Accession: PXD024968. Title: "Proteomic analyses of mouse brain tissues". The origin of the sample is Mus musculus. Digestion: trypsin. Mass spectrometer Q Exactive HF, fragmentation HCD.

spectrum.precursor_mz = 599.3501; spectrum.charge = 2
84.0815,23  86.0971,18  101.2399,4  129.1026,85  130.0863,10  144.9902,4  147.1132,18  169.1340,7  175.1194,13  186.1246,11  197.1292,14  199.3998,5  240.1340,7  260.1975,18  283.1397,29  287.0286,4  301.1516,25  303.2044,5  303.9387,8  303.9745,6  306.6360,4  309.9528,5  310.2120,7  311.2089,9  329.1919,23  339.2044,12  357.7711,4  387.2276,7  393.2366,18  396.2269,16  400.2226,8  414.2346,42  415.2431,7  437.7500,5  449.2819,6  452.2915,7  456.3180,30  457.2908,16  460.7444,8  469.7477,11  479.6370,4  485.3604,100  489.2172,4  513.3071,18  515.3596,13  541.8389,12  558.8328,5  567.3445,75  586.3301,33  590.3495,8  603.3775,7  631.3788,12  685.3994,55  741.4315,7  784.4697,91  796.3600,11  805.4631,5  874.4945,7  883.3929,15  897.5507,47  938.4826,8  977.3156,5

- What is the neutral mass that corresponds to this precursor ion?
  (m/z − 1.00728) × 2 = 1196.686 Da.

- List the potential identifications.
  {"DGKIVVEKPGR": "99%"}

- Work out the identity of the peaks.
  {"y7": 784.4697, "y6": 685.3994, "y8": 897.5507, "b4": 414.2346, "y5": 586.3301, "b3-18": 283.1397, "b3": 301.1516, "imm. K-17": 84.0815, "y3": 329.1919, "b5": 513.3071, "imm. L/I": 86.0971, "b4-18": 396.2269, "y4": 457.2908, "y1": 175.1194, "y10(2+)": 541.8389, "GK internal": 186.1246, "parent-18(2+)": 590.3495, "y8(2+)": 449.2819}